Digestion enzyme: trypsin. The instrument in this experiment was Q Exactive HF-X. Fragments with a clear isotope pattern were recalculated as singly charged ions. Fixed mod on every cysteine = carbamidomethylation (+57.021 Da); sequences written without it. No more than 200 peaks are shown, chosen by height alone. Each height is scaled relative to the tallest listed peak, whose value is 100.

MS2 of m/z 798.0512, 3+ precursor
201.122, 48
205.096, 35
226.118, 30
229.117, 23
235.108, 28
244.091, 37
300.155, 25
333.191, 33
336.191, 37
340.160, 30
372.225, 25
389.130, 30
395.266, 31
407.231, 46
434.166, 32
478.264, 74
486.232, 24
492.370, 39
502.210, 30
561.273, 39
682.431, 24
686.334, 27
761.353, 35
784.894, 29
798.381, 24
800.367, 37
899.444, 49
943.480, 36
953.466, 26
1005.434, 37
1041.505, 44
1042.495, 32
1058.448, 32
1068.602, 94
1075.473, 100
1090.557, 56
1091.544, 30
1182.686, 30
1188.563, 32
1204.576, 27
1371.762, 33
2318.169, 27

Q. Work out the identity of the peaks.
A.
  205.096 y1
  333.191 y2
  561.273 y4
  761.353 y6
  1075.473 y9
  1188.563 y10
  201.122 b2
  502.210 b5
  686.334 b7
  800.367 b8
  899.444 b9
  1041.505 b11
  1204.576 b12
  1058.448 y9-NH3
  953.466 b10-NH3
  300.155 internal ADI
  389.130 internal SDAD

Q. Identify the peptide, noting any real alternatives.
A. LSDADIANVAAYIADQAENNKW (confident)

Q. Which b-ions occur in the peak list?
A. b2, b5, b7, b8, b9, b11 and b12.

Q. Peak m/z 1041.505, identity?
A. The identity of the m/z 1041.505 peak is b11: the first 11 residues (LSDADIANVAA), charge 1+.